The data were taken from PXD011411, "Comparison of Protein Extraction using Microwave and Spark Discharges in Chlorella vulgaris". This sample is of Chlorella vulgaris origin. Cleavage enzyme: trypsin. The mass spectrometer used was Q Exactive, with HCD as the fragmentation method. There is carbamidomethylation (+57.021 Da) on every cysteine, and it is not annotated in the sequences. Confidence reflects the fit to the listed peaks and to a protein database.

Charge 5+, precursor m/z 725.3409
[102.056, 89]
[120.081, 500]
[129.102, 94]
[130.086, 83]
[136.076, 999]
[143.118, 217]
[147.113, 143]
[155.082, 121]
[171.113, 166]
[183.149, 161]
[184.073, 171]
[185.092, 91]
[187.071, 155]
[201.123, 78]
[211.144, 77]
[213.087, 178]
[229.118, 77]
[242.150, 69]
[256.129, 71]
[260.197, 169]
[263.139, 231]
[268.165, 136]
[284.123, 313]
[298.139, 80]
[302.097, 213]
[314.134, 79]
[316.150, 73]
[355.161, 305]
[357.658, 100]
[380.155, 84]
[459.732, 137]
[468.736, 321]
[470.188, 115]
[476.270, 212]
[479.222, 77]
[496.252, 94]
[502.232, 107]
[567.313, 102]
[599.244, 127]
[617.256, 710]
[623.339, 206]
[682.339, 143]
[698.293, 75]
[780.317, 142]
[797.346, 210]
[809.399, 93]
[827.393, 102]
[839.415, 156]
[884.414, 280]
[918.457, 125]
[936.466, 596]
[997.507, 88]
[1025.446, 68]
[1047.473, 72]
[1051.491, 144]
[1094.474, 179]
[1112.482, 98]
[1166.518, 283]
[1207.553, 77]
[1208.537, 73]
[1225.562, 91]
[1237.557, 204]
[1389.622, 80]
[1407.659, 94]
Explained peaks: 147.11 is y1 +K | 260.20 is y2 +L | 476.27 is y4 +SE | 623.34 is y5 +F | 839.42 is y7 +DT | 936.47 is y8 +P | 468.74 is y8 2+ | 1051.49 is y9 +D | 1166.52 is y10 +D | 1237.56 is y11 +A | 1407.66 is y13 +GL | 809.40 is y15 2+ +PL | 496.25 is b6 | 797.35 is b9 +GED | 1025.45 is b11 +LD | 1112.48 is b12 +S | 1225.56 is b13 +L | 129.10 is y1-H2O | 130.09 is y1-NH3 | 918.46 is y8-H2O | 459.73 is y8-H2O 2+ | 479.22 is b6-NH3 | 780.32 is b9-NH3 | 1094.47 is b12-H2O | 1207.55 is b13-H2O | 1208.54 is b13-NH3 | 143.12 is internal-LG-CO | 155.08 is internal-GP | 171.11 is internal-LG | 183.15 is internal-PL-CO | 185.09 is internal-DP-CO | 187.07 is internal-GE | 201.12 is internal-SL | 211.14 is internal-PL | 213.09 is internal-DP | 229.12 is internal-DL | 242.15 is internal-GLA | 268.17 is internal-PLG | 284.12 is internal-PGE | 298.14 is internal-LDS-H2O | 302.10 is internal-GED | 314.13 is internal-PDT | 316.15 is internal-LDS | 355.16 is internal-PAGE | 470.19 is internal-PAGED | 502.23 is internal-PGEAF | 567.31 is internal-PLGLAD | 617.26 is internal-PGEAFD | 102.06 is immonium E | 120.08 is immonium F | 136.08 is immonium Y
Suggested sequence: VNGGPAGEDLDSLYPGEAFDPLGLADDPDTFSELK isolated at M+1, 90%
Formula: C160H237N37O59; Theoretical neutral mass: 3620.6682 Da; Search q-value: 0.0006; From protein: Chlorophyll a-b binding protein, chloroplastic (D9Q98_001761, A0A9D4Z099); Neutral mass: 3621.668 Da (M+1 peak)